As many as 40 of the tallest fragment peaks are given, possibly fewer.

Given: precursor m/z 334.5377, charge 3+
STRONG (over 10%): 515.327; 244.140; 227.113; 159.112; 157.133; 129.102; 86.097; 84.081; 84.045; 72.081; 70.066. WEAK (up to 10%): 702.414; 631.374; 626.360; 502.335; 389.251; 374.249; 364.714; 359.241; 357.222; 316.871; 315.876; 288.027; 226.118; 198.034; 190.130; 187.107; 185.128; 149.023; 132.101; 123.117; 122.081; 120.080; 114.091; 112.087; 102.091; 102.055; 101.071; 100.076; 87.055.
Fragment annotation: 86.097 is immonium L/I, 159.112 is a2, 72.081 is immonium V, 84.045 is immonium E-H2O, 129.102 is y1-H2O, 84.081 is immonium K-NH3, 157.133 is IA-CO internal, 702.414 is y6, 87.055 is immonium N, 631.374 is y5, 187.107 is b2, 502.335 is y4, 185.128 is IA internal, 389.251 is y3, 102.055 is immonium E
Best candidate: SVIAELNKK 0.99
PTMs: none
Elemental formula: C44H80N12O14
Calculated mass: 1000.5917 Da
Precursor mass error: -0.4 ppm
Matched intensity: 64%
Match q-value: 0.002
Order not fixed by the main ion series: S1-V2, N7-K9

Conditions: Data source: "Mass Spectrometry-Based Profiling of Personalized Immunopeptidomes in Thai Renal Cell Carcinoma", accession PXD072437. Sample organism: Homo sapiens. Conditions of this sample: material: kidney tumour tissue; clinical group: renal cell carcinoma; extract: HLA class I immunopeptides (W6/32 immunoprecipitation); fraction: 1. No protease step here; the peptides were measured undigested. MS used: Q Exactive HF.